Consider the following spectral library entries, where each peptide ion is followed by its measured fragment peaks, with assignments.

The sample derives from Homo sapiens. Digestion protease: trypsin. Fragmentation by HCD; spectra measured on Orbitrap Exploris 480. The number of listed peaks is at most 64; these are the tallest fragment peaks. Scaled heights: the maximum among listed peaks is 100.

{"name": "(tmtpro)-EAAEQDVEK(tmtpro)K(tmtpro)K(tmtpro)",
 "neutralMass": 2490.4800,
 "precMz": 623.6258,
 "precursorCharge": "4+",
 "mz": [110.071, 112.087, 120.081, 136.076, 158.093, 173.150, 175.119, 179.170, 230.170, 232.177, 233.180, 305.215, 323.225, 388.288, 390.302, 404.280, 406.262, 418.298, 434.257, 442.314, 451.320, 472.252, 505.294, 559.322, 576.331, 692.453, 694.963, 705.372, 723.487, 724.481, 727.500, 728.503, 777.455, 777.788, 779.461, 830.505, 833.428, 856.475, 883.623, 948.459, 995.651, 1047.522, 1076.607, 1077.584, 1085.110, 1086.598, 1089.106, 1090.125, 1090.612, 1091.128, 1091.613, 1176.564, 1546.817, 1556.852, 2008.079, 2009.089, 2011.040, 2013.080, 2020.105, 2021.065, 2023.073, 2026.134, 2027.089, 2029.079],
 "intensity": [56, 7, 8, 15, 8, 12, 29, 12, 100, 28, 47, 80, 17, 44, 7, 7, 10, 12, 44, 17, 80, 8, 33, 9, 32, 10, 10, 36, 11, 7, 8, 8, 14, 27, 30, 8, 9, 9, 19, 45, 7, 12, 8, 8, 22, 37, 21, 26, 26, 38, 28, 12, 8, 8, 9, 16, 15, 8, 10, 9, 9, 16, 11, 8],
 "ion": ["", "", "", "", "", "", "", "", "", "", "", "whole tag", "", "", "", "", "a1", "", "b1", "y2(2+)", "y1", "", "b2", "", "b3", "", "", "b4", "", "", "", "", "", "", "", "", "b5", "", "y2", "b6", "", "b7", "", "", "", "", "", "", "", "", "", "b8", "", "", "", "", "", "", "", "", "", "", "", ""]}
Reliability: high

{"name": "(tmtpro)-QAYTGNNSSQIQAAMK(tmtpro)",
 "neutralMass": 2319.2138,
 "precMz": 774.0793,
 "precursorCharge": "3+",
 "mz": [136.076, 155.082, 157.061, 172.108, 175.119, 182.093, 184.072, 197.128, 200.103, 202.082, 214.155, 216.098, 225.123, 229.093, 230.170, 233.180, 242.150, 269.088, 271.140, 273.119, 305.215, 313.187, 334.190, 353.181, 370.136, 375.709, 384.714, 387.163, 388.288, 404.219, 405.278, 417.745, 433.273, 451.320, 469.754, 476.314, 504.310, 518.753, 527.267, 553.265, 561.777, 562.271, 570.783, 582.360, 587.775, 605.295, 639.378, 653.397, 667.373, 724.435, 750.408, 768.420, 825.442, 835.467, 842.470, 852.493, 911.489, 939.485, 965.579, 1053.527, 1140.560, 1209.579, 1227.591, 1355.655],
 "intensity": [25, 8, 7, 6, 5, 6, 6, 11, 11, 12, 10, 19, 6, 5, 24, 9, 16, 6, 9, 6, 19, 6, 8, 6, 7, 6, 14, 6, 9, 9, 8, 8, 63, 87, 6, 6, 74, 8, 14, 7, 9, 13, 24, 71, 6, 6, 18, 64, 100, 59, 7, 49, 30, 15, 5, 21, 5, 37, 7, 19, 9, 12, 9, 10],
 "ion": ["imm(Y)", "", "", "int QA-28", "", "", "int NS-18", "", "int QA", "int NS", "int QI-28", "int SQ", "", "int NN", "", "", "int QI", "", "int QAA", "int TGN", "whole tag", "int IQA", "", "", "", "", "", "int TGNN", "", "", "a1", "", "b1", "y1", "", "a2", "b2", "", "", "", "", "", "", "y2", "", "", "a3", "y3", "b3", "y4", "b4-18", "b4", "b5", "y5-17", "", "y5", "a6", "b6", "y6", "b7", "b8", "b9-18", "b9", "b10"]}
Reliability: high

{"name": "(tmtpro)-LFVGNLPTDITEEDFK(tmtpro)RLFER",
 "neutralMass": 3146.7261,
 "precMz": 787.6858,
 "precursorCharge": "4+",
 "mz": [112.087, 120.081, 136.076, 159.092, 171.113, 172.072, 175.119, 183.113, 201.124, 213.087, 219.150, 230.170, 232.141, 232.177, 233.180, 271.141, 272.172, 305.215, 314.135, 326.172, 388.288, 390.304, 404.284, 418.299, 439.255, 451.231, 451.320, 482.298, 537.372, 552.367, 564.314, 565.367, 590.348, 650.396, 654.402, 664.435, 675.437, 681.410, 713.397, 718.922, 721.457, 734.057, 776.426, 783.442, 807.504, 818.963, 819.465, 835.500, 919.507, 925.002, 925.503, 944.018, 944.518, 948.587, 1013.513, 1024.031, 1044.043, 1052.048, 1079.573, 1091.575, 1100.582, 1242.664, 1243.158, 1406.230],
 "intensity": [7, 83, 26, 14, 8, 14, 58, 8, 8, 27, 9, 29, 25, 8, 16, 7, 32, 35, 22, 16, 20, 17, 11, 74, 12, 8, 47, 9, 11, 48, 8, 100, 24, 25, 12, 35, 15, 25, 20, 8, 60, 14, 13, 25, 21, 21, 25, 79, 14, 17, 25, 20, 34, 15, 8, 9, 8, 16, 10, 10, 59, 8, 13, 9],
 "ion": ["imm(R-17)", "imm(F)", "", "", "", "int GN", "y1", "", "", "", "", "", "", "", "", "int VGN", "", "whole tag", "int PTD", "", "", "a1", "", "b1", "", "y3", "", "", "a2", "", "y4", "b2", "", "y7(2+)", "", "b3", "", "", "", "", "b4", "y15(3+)", "", "", "a5", "", "", "b5", "", "", "", "y12(2+)", "y12(2+)+i", "b6", "", "", "", "y14(2+)", "", "y15-18(2+)", "y15(2+)", "y18(2+)", "y18(2+)+i", ""]}
Reliability: high

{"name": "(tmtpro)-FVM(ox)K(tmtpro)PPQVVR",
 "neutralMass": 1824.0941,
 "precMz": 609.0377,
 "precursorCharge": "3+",
 "mz": [110.071, 112.087, 115.087, 116.071, 120.081, 136.076, 158.093, 159.092, 169.134, 173.150, 175.119, 212.103, 222.157, 230.170, 232.177, 233.180, 305.214, 323.225, 329.678, 348.257, 362.237, 376.251, 376.288, 388.288, 418.297, 419.257, 420.241, 424.289, 433.273, 436.284, 451.320, 452.283, 461.305, 477.263, 523.356, 532.343, 533.849, 547.315, 551.352, 555.325, 565.847, 569.857, 581.311, 587.706, 596.351, 647.443, 678.394, 693.406, 695.420, 721.388, 800.988, 801.489, 802.994, 1056.496, 1060.507, 1433.838, 1438.831, 1440.835, 1442.836, 1446.858, 1447.860, 1448.855, 1450.868, 1452.866],
 "intensity": [100, 11, 13, 7, 42, 23, 12, 8, 9, 8, 80, 13, 11, 41, 9, 21, 60, 25, 8, 7, 12, 7, 8, 27, 18, 12, 11, 15, 9, 7, 32, 14, 16, 10, 20, 8, 11, 15, 7, 7, 10, 22, 14, 10, 10, 7, 12, 11, 36, 8, 8, 10, 13, 8, 7, 7, 14, 12, 10, 7, 11, 12, 17, 16],
 "ion": ["", "imm(R-17)", "", "", "imm(F)", "", "y1-17", "", "", "", "y1", "", "", "", "", "", "whole tag", "", "", "", "", "", "", "", "", "", "", "a1", "", "", "", "b1", "", "", "a2", "", "", "", "b2", "", "b4(2+)", "", "", "parent-64(3+)", "", "", "y6-17", "", "y6", "", "", "", "", "", "", "", "", "", "", "", "", "", "", "b7"]}
Reliability: high